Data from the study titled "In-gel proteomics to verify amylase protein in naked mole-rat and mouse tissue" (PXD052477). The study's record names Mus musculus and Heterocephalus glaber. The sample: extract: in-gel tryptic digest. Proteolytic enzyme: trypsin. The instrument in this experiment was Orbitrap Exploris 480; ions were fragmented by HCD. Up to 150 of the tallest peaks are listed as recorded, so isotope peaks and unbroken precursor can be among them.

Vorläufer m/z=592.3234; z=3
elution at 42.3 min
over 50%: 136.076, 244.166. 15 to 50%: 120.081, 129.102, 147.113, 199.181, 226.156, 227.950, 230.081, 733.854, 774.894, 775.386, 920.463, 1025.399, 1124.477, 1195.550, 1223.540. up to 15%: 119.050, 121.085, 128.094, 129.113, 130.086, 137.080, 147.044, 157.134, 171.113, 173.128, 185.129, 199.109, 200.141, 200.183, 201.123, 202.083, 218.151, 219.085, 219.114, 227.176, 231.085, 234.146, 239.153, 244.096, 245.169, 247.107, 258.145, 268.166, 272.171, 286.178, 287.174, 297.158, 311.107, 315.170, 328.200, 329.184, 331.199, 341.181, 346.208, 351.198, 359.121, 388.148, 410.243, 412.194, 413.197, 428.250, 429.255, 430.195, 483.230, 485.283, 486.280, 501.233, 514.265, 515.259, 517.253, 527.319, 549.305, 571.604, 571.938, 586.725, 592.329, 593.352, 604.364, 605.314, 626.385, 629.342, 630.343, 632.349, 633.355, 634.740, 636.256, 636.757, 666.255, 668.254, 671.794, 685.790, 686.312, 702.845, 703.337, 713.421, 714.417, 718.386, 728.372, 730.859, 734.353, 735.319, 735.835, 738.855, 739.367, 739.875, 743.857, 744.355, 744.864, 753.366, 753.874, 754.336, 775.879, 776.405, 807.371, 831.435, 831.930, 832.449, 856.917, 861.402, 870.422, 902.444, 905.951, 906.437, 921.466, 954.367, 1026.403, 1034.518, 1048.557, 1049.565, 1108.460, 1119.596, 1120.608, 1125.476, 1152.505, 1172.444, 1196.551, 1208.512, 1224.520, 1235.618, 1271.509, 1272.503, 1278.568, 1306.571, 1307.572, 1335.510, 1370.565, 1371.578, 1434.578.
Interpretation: IIGGSLDAKGSFPWQAK (very strong)
Mods: none
Chemical formula: C82H127N21O23
Error: +3.9 ppm
Explained intensity: 25%
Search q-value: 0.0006
Precursor neutral mass: 1773.948 Da
Residues the ladder does not order: G3-S5, L6-D7, G10-S11, P13-W14
Identified fragments: 147.113 [y1], 218.151 [y2], 346.208 [y3], 629.342 [y5], 315.170 [y5++], 776.405 [y6], 920.463 [y8], 1048.557 [y9], 1119.596 [y10], 774.894 [y15++], 831.435 [y16++], 227.176 [b2], 428.250 [b5], 129.102 [y1-H2O], 130.086 [y1-NH3], 200.141 [y2-H2O], 201.123 [y2-NH3], 328.200 [y3-H2O], 329.184 [y3-NH3], 515.259 [y4-NH3], 902.444 [y8-H2O], 410.243 [b5-H2O], 199.181 [a2], 202.083 [GGS internal], 258.145 [GSL internal], 120.081 [immonium F], 121.085 [immonium F isotope], 200.183 [a2 isotope], 429.255 [b5 isotope], 630.343 [y5 isotope], 831.930 [y16++ isotope], 921.466 [y8 isotope], 1049.565 [y9 isotope], 1120.608 [y10 isotope]